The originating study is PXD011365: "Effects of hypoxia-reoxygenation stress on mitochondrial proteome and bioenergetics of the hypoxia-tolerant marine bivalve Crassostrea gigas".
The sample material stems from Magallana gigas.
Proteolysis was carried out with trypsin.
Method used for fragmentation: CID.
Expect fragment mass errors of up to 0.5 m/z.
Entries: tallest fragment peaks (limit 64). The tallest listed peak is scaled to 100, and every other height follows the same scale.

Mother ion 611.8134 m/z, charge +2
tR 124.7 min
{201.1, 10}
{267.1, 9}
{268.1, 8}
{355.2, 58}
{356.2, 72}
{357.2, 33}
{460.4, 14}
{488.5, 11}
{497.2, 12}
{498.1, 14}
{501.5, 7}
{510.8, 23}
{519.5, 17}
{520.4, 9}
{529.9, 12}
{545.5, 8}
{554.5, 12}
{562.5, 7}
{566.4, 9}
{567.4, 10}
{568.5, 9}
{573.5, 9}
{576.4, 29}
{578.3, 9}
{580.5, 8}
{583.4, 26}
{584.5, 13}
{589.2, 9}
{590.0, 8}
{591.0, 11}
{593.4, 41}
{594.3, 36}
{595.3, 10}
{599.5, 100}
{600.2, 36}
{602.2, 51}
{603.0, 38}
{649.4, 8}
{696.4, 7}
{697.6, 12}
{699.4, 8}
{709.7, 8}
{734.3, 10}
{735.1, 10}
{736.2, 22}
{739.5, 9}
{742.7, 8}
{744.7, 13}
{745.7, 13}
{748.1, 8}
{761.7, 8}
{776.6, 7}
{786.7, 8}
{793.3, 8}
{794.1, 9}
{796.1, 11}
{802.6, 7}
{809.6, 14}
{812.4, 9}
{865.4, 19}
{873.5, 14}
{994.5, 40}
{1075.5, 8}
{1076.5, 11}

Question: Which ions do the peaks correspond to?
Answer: 460.4 (y4), 865.4 (y7 +EEF), 994.5 (y8 +E), 554.5 (y9++ +I), 1076.5 (b9), 355.2 (y3-H2O), 545.5 (y9-H2O++), 201.1 (a2)

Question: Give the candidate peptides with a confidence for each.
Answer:
1) DIEEEFSILK [99%]

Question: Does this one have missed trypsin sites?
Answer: The peptide contains none.

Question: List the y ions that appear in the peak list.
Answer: y4, y7, y8 and y9.

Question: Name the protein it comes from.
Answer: Apolipophorin (CGI_10006238, K1PFG1), residues 2285 to 2294; the same sequence is also encoded elsewhere (other genes: 3).

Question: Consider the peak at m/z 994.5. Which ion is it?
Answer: Identity of m/z 994.5: y8 - the last 8 residues (EEEFSILK), charge 1+.